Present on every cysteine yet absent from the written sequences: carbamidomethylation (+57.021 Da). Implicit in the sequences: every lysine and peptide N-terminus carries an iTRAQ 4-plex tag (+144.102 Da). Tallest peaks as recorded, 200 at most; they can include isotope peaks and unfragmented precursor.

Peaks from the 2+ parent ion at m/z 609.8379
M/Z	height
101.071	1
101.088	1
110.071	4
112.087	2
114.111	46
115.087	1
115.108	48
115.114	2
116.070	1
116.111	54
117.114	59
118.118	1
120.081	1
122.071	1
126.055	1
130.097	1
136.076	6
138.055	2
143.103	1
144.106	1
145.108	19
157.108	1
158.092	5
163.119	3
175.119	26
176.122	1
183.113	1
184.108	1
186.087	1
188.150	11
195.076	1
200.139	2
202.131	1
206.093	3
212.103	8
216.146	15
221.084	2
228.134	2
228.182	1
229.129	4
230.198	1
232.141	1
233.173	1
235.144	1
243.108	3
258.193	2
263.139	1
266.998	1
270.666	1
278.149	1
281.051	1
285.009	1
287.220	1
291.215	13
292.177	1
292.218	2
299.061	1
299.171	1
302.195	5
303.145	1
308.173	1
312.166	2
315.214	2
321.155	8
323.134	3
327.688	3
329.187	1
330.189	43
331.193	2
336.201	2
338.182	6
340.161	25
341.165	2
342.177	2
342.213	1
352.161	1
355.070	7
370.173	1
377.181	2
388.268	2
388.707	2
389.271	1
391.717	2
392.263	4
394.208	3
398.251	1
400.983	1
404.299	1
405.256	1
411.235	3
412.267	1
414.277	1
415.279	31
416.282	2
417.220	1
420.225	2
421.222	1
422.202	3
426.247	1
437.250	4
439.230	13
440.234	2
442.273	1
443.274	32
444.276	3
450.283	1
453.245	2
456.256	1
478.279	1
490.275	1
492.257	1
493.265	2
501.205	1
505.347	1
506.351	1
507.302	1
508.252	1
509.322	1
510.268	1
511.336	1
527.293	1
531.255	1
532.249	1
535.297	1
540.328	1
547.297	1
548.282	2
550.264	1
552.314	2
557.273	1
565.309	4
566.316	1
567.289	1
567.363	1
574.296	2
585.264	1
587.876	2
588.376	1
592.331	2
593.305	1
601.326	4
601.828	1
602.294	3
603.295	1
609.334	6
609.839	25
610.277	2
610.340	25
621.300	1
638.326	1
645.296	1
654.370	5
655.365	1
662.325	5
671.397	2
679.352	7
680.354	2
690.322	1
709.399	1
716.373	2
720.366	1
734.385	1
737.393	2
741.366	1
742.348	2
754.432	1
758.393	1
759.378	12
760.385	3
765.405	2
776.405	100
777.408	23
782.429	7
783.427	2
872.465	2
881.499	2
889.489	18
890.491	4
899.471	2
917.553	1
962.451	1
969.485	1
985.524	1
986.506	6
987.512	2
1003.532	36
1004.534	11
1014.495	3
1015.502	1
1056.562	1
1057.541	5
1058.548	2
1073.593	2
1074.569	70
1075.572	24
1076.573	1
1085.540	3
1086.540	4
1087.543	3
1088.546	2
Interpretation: ANLPNQVYR
P(correct): 99%
Mods: only the fixed ones; Theoretical neutral mass: 1217.6639 Da; Share of listed intensity explained: 74%; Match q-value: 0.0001; Source protein: Septin-7 (Septin7, O55131); Residues: 33-41; Observed mass: 1217.661 Da; Order taken from the database: none
Identified fragments:
m/z 776.41: y6
m/z 117.11: tag reporter
m/z 116.11: tag reporter
m/z 115.11: tag reporter
m/z 114.11: tag reporter
m/z 330.19: b2
m/z 1003.53: y8
m/z 443.27: b3
m/z 415.28: a3
m/z 175.12: y1
m/z 340.16: int(PNQ)
m/z 609.84: precursor²⁺
m/z 610.34: precursor²⁺+i
m/z 777.41: y6+i
m/z 145.11: intact tag
m/z 889.49: y7
m/z 216.15: b1
m/z 439.23: int(NLPN)
m/z 759.38: y6-NH3
m/z 188.15: a1
m/z 1004.53: y8+i
m/z 212.10: int(PN)
m/z 321.16: y2-NH3
m/z 782.43: b6
m/z 679.35: y5
m/z 338.18: y2
m/z 136.08: imm(Y)
m/z 986.51: y8-NH3
m/z 302.20: a2
m/z 158.09: y1-NH3
m/z 654.37: b5
m/z 662.33: y5-NH3
m/z 890.49: y7+i
m/z 601.33: precursor-NH3²⁺
m/z 565.31: y4
m/z 437.25: y3
m/z 243.11: int(NQ)
m/z 444.28: b3+i
m/z 602.29: int(PNQVY)
m/z 760.39: y6-NH3+i
m/z 872.47: y7-NH3
m/z 200.14: int(NL-CO)
m/z 342.18: int(NQV)
m/z 548.28: y4-NH3
m/z 416.28: a3+i
m/z 115.11: tag reporter
m/z 331.19: b2+i
m/z 228.13: int(NL)
m/z 341.17: int(PNQ)+i
m/z 881.50: b7
m/z 987.51: y8-NH3+i
m/z 765.41: b6-NH3
m/z 420.23: y3-NH3
m/z 440.23: int(NLPN)+i
m/z 783.43: b6+i
m/z 112.09: imm(R-NH3)
m/z 388.71: y6²⁺
m/z 680.35: y5+i
m/z 453.25: int(LPNQ)
m/z 101.07: imm(Q)
m/z 754.43: a6
m/z 601.83: precursor-NH3²⁺+i
m/z 263.14: int(VY)
m/z 235.14: int(VY-CO)
m/z 118.12: tag reporter+i
m/z 540.33: b4
m/z 176.12: y1+i
m/z 157.11: y1-H2O
m/z 426.25: b3-NH3
m/z 184.11: int(PN-CO)
m/z 603.30: int(PNQVY)+i
m/z 547.30: y4-H2O
m/z 566.32: y4+i

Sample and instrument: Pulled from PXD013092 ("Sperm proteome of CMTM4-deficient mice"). The sample derives from Mus musculus. Sample conditions: material: sperm; itraq mix: Cmtm4 knockout and wild type. Digestion of the proteins employed trypsin. Data acquired on Q Exactive.